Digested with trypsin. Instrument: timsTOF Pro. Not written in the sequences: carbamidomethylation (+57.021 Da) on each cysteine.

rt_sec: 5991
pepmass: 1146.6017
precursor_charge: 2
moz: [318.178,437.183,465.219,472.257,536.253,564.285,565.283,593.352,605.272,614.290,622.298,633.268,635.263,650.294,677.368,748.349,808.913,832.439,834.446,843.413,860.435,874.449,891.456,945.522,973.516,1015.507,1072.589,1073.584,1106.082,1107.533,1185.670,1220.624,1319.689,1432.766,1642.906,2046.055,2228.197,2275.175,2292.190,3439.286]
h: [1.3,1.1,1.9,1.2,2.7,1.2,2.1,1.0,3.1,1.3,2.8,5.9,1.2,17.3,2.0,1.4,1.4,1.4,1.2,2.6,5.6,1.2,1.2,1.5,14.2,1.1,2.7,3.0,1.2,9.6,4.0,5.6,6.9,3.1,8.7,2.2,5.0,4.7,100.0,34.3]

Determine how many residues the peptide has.
It contains 21 residues.

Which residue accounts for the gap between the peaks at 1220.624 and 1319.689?
A gap of 99.065 fits valine (V), residue mass 99.068.

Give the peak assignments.
564.285: y5; 677.368: y6 +L; 891.456: y8 +DV; 1107.533: y10 +SE; 1220.624: y11 +I; 1319.689: y12 +V; 1432.766: y13 +I; 1642.906: y15 +PL; 2046.055: y19; 318.178: b3 +VFA; 465.219: b4 +M[Oxidation]; 536.253: b5 +A; 650.294: b6 +N; 860.435: b8 +PL; 973.516: b9 +I; 1072.589: b10 +V; 1185.670: b11 +I; 874.449: y8-NH3; 472.257: b5-CH4SO; 633.268: b6-NH3; 843.413: b8-NH3; 622.298: a6; 832.439: a8; 945.522: a9; 2292.190: precursor; 437.183: internal FAM[Oxidation]A; 1073.584: b10 isotope

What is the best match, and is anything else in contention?
  VFAM[Oxidation]ANPLIVISEDVLCSAVK (0.99)

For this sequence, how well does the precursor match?
theoretical_mz=1146.6025; error=-0.7 ppm.

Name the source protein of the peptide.
Complement C3 (GSONMT00020946001, A0A060XVF4, Oncorhynchus mykiss), residues 1077 to 1097 (not unique: other genes encoding it, 2).

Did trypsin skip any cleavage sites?
Zero missed sites.